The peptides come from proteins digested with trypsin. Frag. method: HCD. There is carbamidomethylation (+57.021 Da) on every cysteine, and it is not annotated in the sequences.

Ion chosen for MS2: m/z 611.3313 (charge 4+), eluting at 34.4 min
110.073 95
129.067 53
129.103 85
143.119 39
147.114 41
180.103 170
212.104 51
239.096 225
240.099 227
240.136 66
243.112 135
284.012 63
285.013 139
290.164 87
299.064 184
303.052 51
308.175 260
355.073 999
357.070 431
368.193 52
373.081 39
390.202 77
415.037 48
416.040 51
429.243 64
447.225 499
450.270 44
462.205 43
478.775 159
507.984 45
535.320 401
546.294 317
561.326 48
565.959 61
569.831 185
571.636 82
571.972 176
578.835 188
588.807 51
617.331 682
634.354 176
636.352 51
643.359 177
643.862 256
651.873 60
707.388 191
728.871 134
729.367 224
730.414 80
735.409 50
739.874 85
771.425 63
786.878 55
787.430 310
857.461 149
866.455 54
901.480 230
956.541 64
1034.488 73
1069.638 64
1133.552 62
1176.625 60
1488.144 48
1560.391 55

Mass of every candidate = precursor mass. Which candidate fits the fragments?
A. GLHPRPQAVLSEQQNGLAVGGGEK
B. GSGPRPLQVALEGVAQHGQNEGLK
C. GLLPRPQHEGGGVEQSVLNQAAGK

(A)

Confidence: 99%
What each peak is:
110.073	imm H
129.103	y1-H2O
143.119	a2
147.114	y1
243.112	QN internal
290.164	b3-H2O
308.175	b3
390.202	y4
429.243	b8^2+
447.225	y5
478.775	b9^2+
535.320	b10^2+
546.294	y6
561.326	b5
569.831	b11-H2O^2+
571.636	b16^3+
578.835	b11^2+
617.331	y7
634.354	b12-H2O^2+
643.359	b12^2+
643.862	b12^2+ iso1
707.388	b13^2+
730.414	y8
771.425	b14^2+
787.430	y9
857.461	b8
901.480	y10
956.541	b9
1069.638	b10